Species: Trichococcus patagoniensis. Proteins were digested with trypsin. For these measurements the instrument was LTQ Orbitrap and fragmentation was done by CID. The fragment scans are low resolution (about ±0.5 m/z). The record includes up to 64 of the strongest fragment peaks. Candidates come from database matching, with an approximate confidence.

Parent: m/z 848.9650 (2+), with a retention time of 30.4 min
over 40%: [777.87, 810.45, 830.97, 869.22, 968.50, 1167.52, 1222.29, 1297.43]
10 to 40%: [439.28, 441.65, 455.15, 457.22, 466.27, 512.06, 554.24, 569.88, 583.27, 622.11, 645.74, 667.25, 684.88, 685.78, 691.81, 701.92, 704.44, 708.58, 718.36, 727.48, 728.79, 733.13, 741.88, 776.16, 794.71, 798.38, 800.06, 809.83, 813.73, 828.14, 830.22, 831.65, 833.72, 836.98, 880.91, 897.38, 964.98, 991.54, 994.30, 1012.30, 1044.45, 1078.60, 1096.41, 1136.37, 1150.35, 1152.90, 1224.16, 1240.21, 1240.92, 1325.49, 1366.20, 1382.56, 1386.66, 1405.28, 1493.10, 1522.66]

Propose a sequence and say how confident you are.
AATAGTGAQVALDIGPVGK
ID confidence: 99%

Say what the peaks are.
{"455.15": "b6-H2O", "457.22": "y5", "512.06": "b7-H2O", "583.27": "b8-H2O", "667.25": "y7-H2O", "691.81": "y15++", "727.48": "y16++", "777.87": "y17++", "798.38": "y8", "828.14": "b10", "869.22": "y9", "968.50": "y10", "994.30": "b12-H2O", "1012.30": "b12", "1096.41": "y11", "1167.52": "y12", "1297.43": "b15", "1325.49": "y14", "1382.56": "y15"}

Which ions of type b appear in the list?
b10, b12 and b15.

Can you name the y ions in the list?
y5, y8, y9, y10, y11, y12, y14, y15, y16 and y17.